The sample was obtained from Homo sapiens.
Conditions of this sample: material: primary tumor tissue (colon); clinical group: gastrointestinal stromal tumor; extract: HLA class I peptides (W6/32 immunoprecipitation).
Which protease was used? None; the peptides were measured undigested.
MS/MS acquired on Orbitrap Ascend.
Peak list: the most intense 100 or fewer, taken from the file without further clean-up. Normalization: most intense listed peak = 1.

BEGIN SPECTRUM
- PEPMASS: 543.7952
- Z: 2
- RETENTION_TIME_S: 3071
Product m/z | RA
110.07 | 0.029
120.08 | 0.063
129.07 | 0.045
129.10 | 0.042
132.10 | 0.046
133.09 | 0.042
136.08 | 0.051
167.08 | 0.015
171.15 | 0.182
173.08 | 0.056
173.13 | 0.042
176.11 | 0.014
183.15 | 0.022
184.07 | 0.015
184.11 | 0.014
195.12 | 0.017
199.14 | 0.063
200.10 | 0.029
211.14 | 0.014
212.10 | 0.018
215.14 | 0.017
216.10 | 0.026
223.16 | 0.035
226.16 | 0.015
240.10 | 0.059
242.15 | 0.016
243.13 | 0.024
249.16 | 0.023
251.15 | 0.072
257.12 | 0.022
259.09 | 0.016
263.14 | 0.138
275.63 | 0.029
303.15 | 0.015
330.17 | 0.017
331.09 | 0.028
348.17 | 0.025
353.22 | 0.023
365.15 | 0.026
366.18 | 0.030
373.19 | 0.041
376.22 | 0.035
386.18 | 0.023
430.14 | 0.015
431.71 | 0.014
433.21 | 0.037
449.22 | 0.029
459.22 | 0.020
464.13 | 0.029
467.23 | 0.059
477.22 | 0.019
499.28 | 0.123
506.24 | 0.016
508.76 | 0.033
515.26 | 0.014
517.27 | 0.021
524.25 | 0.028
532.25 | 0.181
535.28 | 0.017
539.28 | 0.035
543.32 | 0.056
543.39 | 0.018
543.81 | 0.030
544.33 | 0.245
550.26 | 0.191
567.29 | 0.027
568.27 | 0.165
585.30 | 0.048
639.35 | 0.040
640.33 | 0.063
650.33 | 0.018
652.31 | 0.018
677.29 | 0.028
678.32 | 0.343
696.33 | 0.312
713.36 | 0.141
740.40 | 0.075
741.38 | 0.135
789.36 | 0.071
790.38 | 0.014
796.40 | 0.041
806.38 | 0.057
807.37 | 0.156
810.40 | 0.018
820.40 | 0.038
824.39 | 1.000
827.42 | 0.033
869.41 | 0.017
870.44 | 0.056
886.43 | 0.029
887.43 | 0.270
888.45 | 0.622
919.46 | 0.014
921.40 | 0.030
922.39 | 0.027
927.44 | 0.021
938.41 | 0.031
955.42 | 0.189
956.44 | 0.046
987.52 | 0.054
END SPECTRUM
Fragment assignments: 888.45 (y7), 171.15 (a2), 741.38 (y6), 199.14 (b2), 640.33 (y5), 120.08 (imm(F)), 870.44 (y7-H2O), 987.52 (y8), 136.08 (imm(Y)), 129.10 (y1-H2O), 376.22 (y3), 539.28 (y4), 535.28 (precursor-NH3(2+))
Call: VVFTTYTQK (99%)
Modifications: none | Monoisotopic mass: 1085.5757 Da | Precursor error: +0.1 ppm | Matched intensity: 20% | Cleavages seen: 6 of 8 | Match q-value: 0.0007 | Protein: Golgi to ER traffic protein 4 homolog (GET4, Q7L5D6) | Protein positions: 214-222 | Protein's organism: Homo sapiens | Neutral mass: 1085.576 Da